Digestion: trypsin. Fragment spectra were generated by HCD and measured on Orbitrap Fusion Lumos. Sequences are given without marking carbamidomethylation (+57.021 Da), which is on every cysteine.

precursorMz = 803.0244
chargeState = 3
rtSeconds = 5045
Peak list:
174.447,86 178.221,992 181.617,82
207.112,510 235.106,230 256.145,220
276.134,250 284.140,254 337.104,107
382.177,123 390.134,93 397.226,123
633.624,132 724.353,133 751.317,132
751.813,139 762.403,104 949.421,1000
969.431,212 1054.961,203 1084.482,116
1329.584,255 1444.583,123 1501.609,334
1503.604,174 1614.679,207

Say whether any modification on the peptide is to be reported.
Affirmative: a diglycine remnant of ubiquitin on K16.

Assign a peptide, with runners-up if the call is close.
  SFFQPWLGDTGSDMNK[GG]FCR - 0.99

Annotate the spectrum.
724.35 → y4
969.43 → y6
1084.48 → y7
1329.58 → y10
1444.58 → y11
1501.61 → y12
751.32 → y12^2
1614.68 → y13
949.42 → y15^2
235.11 → b2
382.18 → b3
207.11 → a2
256.15 → int PW-28
276.13 → int FQ
284.14 → int PW
751.81 → y12^2 13C

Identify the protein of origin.
Centrosomal protein of 78 kDa (CEP78, Q5JTW2), residues 75 to 93.

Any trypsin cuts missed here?
None.

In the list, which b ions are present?
b2 and b3.

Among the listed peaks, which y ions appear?
y4, y6, y7, y10, y11, y12, y13 and y15.